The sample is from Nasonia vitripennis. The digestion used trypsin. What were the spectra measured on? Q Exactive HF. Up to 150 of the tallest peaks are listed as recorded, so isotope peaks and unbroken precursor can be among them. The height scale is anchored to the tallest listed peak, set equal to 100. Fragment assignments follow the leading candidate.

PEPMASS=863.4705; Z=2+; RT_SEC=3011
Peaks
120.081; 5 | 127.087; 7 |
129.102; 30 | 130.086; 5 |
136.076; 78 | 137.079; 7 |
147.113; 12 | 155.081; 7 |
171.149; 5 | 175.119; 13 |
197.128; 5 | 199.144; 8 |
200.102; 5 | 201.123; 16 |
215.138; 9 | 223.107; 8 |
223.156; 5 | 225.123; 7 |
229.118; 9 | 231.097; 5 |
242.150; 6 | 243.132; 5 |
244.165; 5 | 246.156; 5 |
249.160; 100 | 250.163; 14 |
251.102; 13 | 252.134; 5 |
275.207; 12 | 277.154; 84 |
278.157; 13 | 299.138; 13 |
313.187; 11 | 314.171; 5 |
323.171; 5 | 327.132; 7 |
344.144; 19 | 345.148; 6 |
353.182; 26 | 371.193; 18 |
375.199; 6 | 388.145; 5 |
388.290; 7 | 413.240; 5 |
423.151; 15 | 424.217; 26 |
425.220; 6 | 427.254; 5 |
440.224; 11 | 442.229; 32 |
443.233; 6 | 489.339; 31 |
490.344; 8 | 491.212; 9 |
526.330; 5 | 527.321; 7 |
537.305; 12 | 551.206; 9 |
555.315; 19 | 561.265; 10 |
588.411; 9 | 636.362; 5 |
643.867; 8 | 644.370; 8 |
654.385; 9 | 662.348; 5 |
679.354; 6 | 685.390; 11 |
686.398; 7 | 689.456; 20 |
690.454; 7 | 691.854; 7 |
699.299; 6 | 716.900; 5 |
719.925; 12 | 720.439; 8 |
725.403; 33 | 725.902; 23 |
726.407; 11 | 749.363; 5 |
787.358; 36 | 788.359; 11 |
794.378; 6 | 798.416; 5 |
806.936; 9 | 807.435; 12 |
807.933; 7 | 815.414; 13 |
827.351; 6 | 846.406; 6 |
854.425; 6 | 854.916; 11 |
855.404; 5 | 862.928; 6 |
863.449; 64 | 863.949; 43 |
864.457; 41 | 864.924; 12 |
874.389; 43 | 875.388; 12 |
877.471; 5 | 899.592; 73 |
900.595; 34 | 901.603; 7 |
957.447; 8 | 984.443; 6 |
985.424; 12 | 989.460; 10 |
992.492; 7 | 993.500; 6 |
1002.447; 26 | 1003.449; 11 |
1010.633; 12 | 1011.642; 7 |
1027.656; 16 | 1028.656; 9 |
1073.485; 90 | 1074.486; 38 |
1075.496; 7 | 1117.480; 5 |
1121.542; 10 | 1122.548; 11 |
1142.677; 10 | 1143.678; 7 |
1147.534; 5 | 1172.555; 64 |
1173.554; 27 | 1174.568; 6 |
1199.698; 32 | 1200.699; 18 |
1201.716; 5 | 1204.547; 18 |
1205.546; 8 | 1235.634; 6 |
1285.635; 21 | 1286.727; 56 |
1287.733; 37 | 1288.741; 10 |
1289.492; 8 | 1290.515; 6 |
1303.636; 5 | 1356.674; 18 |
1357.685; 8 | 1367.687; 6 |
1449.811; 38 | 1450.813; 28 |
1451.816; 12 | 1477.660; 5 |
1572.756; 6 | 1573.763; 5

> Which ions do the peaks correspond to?
147.113: y1 +K, 275.207: y2 +K, 388.290: y3 +L, 489.339: y4 +T, 588.411: y5 +V, 689.456: y6 +T, 899.592: y8 +PI, 1027.656: y9 +Q, 1142.677: y10 +D, 1199.698: y11 +G, 1286.727: y12 +S, 643.867: y12(2+), 1449.811: y13 +Y, 725.403: y13(2+), 806.936: y14(2+) +Y, 277.154: b2 +IY, 440.224: b3 +Y, 699.299: b6 +SGD, 827.351: b7 +Q, 129.102: y1-H2O, 130.086: y1-NH3, 1010.633: y9-NH3, 798.416: y14-NH3(2+), 249.160: a2, 197.128: int. IT-H2O, 201.123: int. TV, 215.138: int. IT, 223.107: int. YS-CO, 251.102: int. YS, 299.138: int. YY-CO, 327.132: int. YY, 388.145: int. SGDQ, 423.151: int. YSGD, 136.076: imm. Y, 137.079: imm. Y isotope, 250.163: a2 isotope, 278.157: b2 isotope, 490.344: y4 isotope, 644.370: y12(2+) isotope, 690.454: y6 isotope, 725.902: y13(2+) isotope, 726.407: y13(2+) 2nd isotope, 807.435: y14(2+) isotope, 807.933: y14(2+) 2nd isotope, 900.595: y8 isotope, 901.603: y8 2nd isotope, 1011.642: y9-NH3 isotope, 1028.656: y9 isotope, 1143.678: y10 isotope, 1200.699: y11 isotope, 1287.733: y12 isotope, 1288.741: y12 2nd isotope, 1450.813: y13 isotope, 1451.816: y13 2nd isotope

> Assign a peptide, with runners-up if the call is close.
IYYSGDQPITVTLKK, probability 90%
Likely co-fragmented peptide: ELQALVAQSPEGEEAR, charge 2, m/z 863.94; its peaks: 175.119: y1, 243.132: b2, 246.156: y2, 371.193: b3, 375.199: y3, 442.229: b4, 555.315: b5, 561.265: y5, 654.385: b6, 787.358: y7, 874.389: y8, 1002.447: y9, 1073.485: y10, 1172.555: y11, 1285.635: y12, 1356.674: y13